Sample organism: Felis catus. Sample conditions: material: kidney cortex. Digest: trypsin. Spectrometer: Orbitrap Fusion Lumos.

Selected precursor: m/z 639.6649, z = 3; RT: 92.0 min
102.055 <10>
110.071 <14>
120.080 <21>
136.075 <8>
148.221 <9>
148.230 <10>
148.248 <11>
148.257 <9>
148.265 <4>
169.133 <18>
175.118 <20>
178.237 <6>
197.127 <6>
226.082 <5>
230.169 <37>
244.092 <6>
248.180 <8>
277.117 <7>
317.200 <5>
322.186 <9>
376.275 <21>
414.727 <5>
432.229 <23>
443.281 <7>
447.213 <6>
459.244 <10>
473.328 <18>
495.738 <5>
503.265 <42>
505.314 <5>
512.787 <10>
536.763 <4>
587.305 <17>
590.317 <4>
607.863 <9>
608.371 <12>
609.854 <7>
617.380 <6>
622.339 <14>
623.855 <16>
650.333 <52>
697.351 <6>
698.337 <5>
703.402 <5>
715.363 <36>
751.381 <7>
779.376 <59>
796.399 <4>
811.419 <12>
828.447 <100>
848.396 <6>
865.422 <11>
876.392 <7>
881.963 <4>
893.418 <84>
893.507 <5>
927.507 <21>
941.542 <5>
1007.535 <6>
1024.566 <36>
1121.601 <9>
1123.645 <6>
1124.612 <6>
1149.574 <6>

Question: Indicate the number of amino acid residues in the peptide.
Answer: Residue count: 14.

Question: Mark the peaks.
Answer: 175.118 -> y1 | 322.186 -> y2 | 459.244 -> y3 | 587.305 -> y4 | 715.363 -> y5 | 828.447 -> y6 | 414.727 -> y6(2+) | 927.507 -> y7 | 1024.566 -> y8 | 512.787 -> y8(2+) | 317.200 -> b1 | 432.229 -> b2 | 503.265 -> b3 | 650.333 -> b4 | 779.376 -> b5 | 893.418 -> b6 | 698.337 -> y5-17 | 811.419 -> y6-17 | 1007.535 -> y8-17 | 876.392 -> b6-17 | 622.339 -> a4 | 751.381 -> a5 | 865.422 -> a6 | 169.133 -> int. PV-28 | 197.127 -> int. PV | 226.082 -> int. EN-18 | 244.092 -> int. EN | 277.117 -> int. FE | 102.055 -> imm E | 110.071 -> imm H | 120.080 -> imm F | 230.169 -> intact tag

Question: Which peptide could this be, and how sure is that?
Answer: (+229.16)-SDAFENPVLQQHFR - 99%